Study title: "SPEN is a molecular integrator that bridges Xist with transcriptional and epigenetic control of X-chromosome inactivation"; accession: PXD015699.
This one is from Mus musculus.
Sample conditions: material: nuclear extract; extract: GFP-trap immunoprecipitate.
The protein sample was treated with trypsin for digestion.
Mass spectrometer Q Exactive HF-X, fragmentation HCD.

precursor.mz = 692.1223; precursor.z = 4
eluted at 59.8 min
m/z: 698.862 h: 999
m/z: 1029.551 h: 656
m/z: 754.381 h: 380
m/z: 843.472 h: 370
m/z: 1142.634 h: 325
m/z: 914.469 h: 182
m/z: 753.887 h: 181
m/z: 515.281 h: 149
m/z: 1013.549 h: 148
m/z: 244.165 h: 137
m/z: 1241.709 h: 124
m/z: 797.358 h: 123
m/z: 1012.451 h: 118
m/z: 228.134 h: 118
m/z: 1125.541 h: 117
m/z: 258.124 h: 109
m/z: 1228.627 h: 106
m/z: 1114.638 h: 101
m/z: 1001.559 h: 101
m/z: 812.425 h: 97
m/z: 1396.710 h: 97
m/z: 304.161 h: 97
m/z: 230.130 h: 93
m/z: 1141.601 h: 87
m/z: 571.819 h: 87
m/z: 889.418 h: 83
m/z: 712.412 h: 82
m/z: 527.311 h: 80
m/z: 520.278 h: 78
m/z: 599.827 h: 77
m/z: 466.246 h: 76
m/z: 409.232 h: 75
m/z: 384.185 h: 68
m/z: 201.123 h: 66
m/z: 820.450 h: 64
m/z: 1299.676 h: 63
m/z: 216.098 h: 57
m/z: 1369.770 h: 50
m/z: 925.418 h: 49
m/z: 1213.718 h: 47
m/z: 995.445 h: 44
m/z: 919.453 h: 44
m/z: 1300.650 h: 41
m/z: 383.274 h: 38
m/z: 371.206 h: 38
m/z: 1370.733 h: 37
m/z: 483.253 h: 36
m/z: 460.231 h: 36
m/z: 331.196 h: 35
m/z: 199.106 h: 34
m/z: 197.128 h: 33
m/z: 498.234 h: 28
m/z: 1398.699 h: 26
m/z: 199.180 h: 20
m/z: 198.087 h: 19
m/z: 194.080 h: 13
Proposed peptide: LIRPEYAWIVQPASGAVSDRPGASPK - 99%
Modifications: none | Calculated monoisotopic mass: 2764.4660 Da | Precursor error: -2.2 ppm | Protein: Nuclear pore complex protein Nup160 (Nup160, Q9Z0W3) | Position in protein: 1100-1125 | Organism: Mus musculus | Precursor neutral mass: 2764.460 Da
Matched peaks:
internal ASG-H2O: 198.087
a2: 199.180
internal ASG: 216.098
internal VQ: 228.134
y5++: 230.130
y2: 244.165
internal AW: 258.124
y3: 331.196
internal AWI: 371.206
b3: 383.274
internal QPAS: 384.185
y15+++: 466.246
internal PASGAV: 483.253
b8++: 515.281
b9++: 571.819
y15++: 698.862
y7: 712.412
y16-H2O++: 753.887
y16-NH3++: 754.381
y17++: 812.425
b7: 843.472
y9: 914.469
a8: 1001.559
y10: 1013.549
b8: 1029.551
a9: 1114.638
y12: 1141.601
b9: 1142.634
y13: 1228.627
b10: 1241.709
y14: 1299.676
b11: 1369.770
y15: 1396.710